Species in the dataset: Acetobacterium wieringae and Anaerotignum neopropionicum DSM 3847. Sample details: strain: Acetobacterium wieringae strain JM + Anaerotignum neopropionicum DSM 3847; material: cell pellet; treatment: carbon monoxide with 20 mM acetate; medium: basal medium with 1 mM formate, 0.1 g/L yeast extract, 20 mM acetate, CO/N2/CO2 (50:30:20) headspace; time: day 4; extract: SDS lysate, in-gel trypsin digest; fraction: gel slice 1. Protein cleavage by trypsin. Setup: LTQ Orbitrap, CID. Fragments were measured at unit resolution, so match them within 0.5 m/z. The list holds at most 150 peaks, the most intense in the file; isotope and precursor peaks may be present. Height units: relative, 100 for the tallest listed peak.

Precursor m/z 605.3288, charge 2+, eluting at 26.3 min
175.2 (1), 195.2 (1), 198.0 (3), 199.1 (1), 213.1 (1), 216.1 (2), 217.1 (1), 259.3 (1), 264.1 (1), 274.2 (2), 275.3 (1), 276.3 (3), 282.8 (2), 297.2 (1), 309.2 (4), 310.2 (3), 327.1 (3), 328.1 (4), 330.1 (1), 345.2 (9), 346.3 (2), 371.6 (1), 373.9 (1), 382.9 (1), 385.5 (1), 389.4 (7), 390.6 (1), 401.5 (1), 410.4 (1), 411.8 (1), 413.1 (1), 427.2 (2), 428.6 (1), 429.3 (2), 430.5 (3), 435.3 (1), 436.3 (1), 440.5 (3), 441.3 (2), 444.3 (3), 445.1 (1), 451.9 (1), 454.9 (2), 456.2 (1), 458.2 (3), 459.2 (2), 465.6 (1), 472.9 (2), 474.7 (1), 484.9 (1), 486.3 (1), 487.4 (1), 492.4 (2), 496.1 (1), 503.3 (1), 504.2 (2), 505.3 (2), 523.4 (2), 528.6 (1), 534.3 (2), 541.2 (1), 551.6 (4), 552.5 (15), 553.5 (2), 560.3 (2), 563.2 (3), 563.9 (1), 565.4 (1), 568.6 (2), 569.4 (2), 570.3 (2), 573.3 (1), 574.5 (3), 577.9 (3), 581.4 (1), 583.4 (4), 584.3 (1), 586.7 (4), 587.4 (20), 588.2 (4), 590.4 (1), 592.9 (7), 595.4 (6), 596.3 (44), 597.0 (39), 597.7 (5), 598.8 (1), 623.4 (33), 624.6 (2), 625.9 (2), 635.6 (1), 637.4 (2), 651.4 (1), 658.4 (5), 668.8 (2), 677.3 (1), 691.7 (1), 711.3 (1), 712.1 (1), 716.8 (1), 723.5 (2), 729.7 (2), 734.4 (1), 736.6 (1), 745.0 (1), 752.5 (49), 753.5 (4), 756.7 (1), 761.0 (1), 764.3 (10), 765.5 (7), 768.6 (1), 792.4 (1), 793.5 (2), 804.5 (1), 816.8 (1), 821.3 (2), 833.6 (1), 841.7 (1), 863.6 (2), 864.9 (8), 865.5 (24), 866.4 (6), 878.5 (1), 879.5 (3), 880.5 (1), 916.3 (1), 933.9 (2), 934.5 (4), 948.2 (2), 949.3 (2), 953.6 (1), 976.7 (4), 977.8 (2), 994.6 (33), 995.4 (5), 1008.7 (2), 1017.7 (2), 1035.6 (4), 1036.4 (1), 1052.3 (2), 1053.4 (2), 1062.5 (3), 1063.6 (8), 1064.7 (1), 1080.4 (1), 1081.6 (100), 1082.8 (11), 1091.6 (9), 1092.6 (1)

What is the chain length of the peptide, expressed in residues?
10 residues long.

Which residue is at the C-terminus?
R (arginine).

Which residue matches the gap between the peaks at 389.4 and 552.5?
Observed difference: 163.1. Matching residue: tyrosine (Y). Residue mass: 163.1.

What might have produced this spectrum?
KSELEAYLTR
Reliability: 0.99
Also possible: nothing close

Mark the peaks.
  276.3 y(2)
  345.2 b(3)
  389.4 y(3)
  441.3 b(4)-NH3
  458.2 b(4)
  552.5 y(4)
  553.5 y(4) M+1
  569.4 b(5)-H2O
  587.4 b(5)
  596.3 precursor-H2O 2+
  623.4 y(5)
  624.6 y(5) M+1
  658.4 b(6)
  752.5 y(6)
  753.5 y(6) M+1
  865.5 y(7)
  866.4 y(7) M+1
  934.5 b(8)
  976.7 y(8)-H2O
  977.8 y(8)-H2O M+1
  994.6 y(8)
  1035.6 b(9)
  1036.4 b(9) M+1
  1063.6 y(9)-H2O
  1064.7 y(9)-H2O M+1
  1081.6 y(9)
  1082.8 y(9) M+1

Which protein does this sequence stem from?
Threonine--tRNA ligase (thrZ, A0A1F2PGB1, Acetobacterium wieringae), residues 225 to 234; number of other genes with the same peptide: 1.

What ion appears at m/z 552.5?
The ion at m/z 552.5 is y(4), corresponding to the last 4 residues (YLTR), charge 1+.

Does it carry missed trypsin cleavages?
1: after K1.

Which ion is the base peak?
Ion y(9) is the peak at m/z 1081.6: the last 9 residues (SELEAYLTR), charge 1+.